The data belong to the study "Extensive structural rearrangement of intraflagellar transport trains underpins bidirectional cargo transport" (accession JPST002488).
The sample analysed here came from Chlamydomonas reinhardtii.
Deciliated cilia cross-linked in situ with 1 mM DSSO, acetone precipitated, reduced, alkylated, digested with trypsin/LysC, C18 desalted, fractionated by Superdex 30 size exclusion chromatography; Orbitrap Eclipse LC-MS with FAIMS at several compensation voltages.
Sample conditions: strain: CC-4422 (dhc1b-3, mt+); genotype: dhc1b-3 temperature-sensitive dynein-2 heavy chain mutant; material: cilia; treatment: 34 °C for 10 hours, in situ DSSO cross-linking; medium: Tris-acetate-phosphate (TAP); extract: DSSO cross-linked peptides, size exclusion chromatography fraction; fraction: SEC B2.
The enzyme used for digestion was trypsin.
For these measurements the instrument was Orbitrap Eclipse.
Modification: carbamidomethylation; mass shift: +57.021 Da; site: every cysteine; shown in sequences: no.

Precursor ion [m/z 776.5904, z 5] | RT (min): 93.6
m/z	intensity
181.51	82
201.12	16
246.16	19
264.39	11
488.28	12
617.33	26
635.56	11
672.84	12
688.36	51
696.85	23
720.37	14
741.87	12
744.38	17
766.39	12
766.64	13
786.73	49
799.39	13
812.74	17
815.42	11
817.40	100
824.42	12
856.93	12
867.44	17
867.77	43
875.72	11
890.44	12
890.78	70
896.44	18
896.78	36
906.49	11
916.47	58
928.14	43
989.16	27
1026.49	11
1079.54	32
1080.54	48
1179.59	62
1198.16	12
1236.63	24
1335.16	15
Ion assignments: 246.16: y2 | 488.28: y4 | 617.33: y5 | 688.36: y6 | 817.40: y7 | 916.47: y8 | 1079.54: y9 | 1179.59: b21^2 | 786.73: b21^3 | 824.42: b22^3 | 867.44: b23^3 | 896.44: b24^3 | 799.39: y7-H2O | 1335.16: b24-H2O^2 | 201.12: int(SL) | 867.77: b23^3+i | 896.78: b24^3+i
Best match: YDKVLLEANKATDLVHSMEAEIESLYVEAEELAR
ID confidence: highly likely, 90%
Theoretical neutral mass: 3877.9296 Da
Precursor mass error: -3.6 ppm
Matched intensity: 53%
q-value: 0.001
Source protein: Cilia- and flagella-associated protein 74 (CFAP74, D4P3R7)
Residues: 123-156
Neutral mass: 3877.916 Da
Stretches of unproven order: Y1-E21, E31-L32, A33-R34